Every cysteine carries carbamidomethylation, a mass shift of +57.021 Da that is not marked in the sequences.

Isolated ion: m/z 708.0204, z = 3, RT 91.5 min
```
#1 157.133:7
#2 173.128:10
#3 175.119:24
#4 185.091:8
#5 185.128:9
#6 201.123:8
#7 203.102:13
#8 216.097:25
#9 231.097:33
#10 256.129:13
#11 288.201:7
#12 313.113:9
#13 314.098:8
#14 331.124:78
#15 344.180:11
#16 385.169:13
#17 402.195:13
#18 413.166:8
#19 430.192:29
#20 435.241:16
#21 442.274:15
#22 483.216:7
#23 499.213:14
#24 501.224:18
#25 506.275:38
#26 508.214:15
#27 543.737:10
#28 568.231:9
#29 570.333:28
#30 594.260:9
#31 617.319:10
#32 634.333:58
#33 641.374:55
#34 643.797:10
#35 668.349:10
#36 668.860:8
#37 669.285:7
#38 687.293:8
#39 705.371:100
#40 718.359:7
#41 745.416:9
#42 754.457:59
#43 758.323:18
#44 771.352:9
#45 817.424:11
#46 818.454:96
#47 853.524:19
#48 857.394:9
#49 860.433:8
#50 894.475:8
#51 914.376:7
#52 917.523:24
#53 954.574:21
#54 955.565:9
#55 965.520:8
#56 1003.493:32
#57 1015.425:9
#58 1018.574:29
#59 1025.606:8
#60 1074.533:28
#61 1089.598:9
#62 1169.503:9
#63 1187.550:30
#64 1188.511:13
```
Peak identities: y6 = 705.371, y7 = 818.454, b3 = 331.124, y7-64 = 754.457, y5 = 634.333, y6-64 = 641.374, y4 = 506.275, y9 = 1018.574, b4 = 430.192, y5-64 = 570.333, b2 = 216.097, y1 = 175.119, y8 = 917.523, y9-64 = 954.574, y8-64 = 853.524, b5 = 501.224, y3 = 435.241, y4-64 = 442.274, internal-TT = 203.102, a4 = 402.195, b13-17 = 1188.511, internal-TV-28 = 173.128, internal-LA = 185.128, y10 = 1089.598, b3-18 = 313.113, b11-18 = 1015.425, internal-TT-18 = 185.091, b3-17 = 314.098, b4-17 = 413.166, y10-64 = 1025.606, internal-TV = 201.123, y2 = 288.201, b5-18 = 483.216, b10-18 = 914.376, internal-LA-28 = 157.133
Possible sequences:
#1 TNDVAGDGTTTATVLAQAM(+15.99)IR (almost certain)
Modified residues: oxidation on M19
Calculated mass: 2121.0372 Da
Intensity explained: 70%
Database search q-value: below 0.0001
Protein match: Chaperonin GroEL (groEL, A0ABM5LTA9)
Position in protein: 80-100
Neutral mass: 2121.039 Da

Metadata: organism=Bacillus atrophaeus ATCC 9372. Peptides were produced with trypsin as the protease. MS used: Q Exactive HF.